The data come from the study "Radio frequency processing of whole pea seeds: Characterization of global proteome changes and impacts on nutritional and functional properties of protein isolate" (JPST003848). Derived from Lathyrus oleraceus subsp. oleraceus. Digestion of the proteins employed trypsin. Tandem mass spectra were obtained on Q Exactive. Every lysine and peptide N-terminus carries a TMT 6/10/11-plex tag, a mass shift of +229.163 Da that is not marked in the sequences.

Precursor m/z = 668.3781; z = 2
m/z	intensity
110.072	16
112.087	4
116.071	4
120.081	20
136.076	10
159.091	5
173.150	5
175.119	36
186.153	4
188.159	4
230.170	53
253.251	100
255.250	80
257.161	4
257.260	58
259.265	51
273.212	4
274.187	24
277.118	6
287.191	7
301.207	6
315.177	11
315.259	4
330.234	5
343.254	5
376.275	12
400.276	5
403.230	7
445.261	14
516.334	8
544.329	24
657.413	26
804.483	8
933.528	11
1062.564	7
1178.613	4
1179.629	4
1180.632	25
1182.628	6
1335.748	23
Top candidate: GASVIFEEVR
Certainty: secure, 99%
Bonds covered: 8 of 9; Organism: Pisum sativum
Assigned peaks: immonium R-NH3 112.087, immonium F 120.081, y1 175.119, whole tag 230.170, y2-NH3 257.161, y2 274.187, b1 287.191, a2 330.234, y3 403.230, b3 445.261, a4 516.334, b4 544.329, b5 657.413, b6 804.483, b7 933.528, b8 1062.564, precursor 1335.748